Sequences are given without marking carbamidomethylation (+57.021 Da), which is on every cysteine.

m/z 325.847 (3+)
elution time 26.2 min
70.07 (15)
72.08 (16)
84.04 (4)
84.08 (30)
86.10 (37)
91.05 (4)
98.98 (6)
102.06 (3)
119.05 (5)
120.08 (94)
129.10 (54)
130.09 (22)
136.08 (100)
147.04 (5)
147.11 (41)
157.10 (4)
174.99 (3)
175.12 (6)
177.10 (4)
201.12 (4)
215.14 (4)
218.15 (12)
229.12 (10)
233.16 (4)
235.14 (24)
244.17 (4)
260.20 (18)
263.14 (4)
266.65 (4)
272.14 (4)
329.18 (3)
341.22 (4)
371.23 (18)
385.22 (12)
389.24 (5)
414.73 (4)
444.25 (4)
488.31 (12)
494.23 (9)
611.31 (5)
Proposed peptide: FLRDPEAK - near certain
Chemical formula: C44H70N12O13 | Calculated monoisotopic mass: 974.5185 Da | Share of listed intensity explained: 56% | Protein match: Tubby-related protein 1 (Tulp1, Q9Z273) | Species: Mus musculus
Interpreted peaks:
ion	m/z
y1	147.11
y2	218.15
y4	444.25
y7 2+	414.73
b4 2+	266.65
y1-H2O	129.10
y1-NH3	130.09
y2-NH3	201.12
y3-H2O	329.18
a2	233.16
int(LRD)	385.22
P immonium	70.07
E-H2O immonium	84.04
K-NH3 immonium	84.08
L/I immonium	86.10
E immonium	102.06
F immonium	120.08

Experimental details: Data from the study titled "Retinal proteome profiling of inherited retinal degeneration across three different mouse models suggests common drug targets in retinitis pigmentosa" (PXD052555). Organism of origin: Mus musculus. Retinal proteomes of inherited retinal degeneration mouse models were compared with age- and sex-matched wild-type mice to find shared disease pathways and possible drug targets in retinitis pigmentosa. This set holds the rd10 cohort reared in darkness to postnatal day 28, then moved to cyclic light and sampled at postnatal day 38, with 6 rd10 and 6 wild-type retinas analysed by data-dependent acquisition. Conditions of this sample: material: retina; genotype: wild type; health: healthy; time: postnatal day 38; setting: dark rearing to postnatal day 28, then cyclic light rearing for 9 days; sex: female. The enzyme used for digestion was trypsin. The fragmentation method was HCD, and the measurements were made on Q Exactive.